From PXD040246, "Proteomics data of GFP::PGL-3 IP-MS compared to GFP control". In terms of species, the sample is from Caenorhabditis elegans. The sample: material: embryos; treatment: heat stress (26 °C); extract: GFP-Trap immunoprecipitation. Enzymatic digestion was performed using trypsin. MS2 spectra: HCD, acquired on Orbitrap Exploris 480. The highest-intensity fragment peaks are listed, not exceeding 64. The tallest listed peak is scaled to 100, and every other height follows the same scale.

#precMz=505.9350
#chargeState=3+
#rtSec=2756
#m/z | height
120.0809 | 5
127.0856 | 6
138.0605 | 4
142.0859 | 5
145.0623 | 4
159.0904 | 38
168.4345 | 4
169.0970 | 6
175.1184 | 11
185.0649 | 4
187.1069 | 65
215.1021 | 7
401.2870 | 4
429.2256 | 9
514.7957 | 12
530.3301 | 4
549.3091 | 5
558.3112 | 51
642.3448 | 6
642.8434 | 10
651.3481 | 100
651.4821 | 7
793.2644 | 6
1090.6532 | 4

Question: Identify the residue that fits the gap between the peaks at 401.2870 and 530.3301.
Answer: Gap 129.0431: glutamate (E), residue mass 129.0426.

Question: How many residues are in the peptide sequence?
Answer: 12 amino acid residues.

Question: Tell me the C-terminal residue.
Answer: Residue: arginine (R).

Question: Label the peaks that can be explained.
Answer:
  651.3481 y10++
  187.1069 a2+
  558.3112 y9++
  159.0904 immonium W
  514.7957 y8++
  175.1184 y1+
  642.8434 y10-NH3++
  215.1021 b2+
  642.3448 y10-H2O++
  549.3091 y9-H2O++
  401.2870 y3+
  530.3301 y4+

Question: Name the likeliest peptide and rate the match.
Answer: DVWSLNRDELLR
Chance of being right: 99%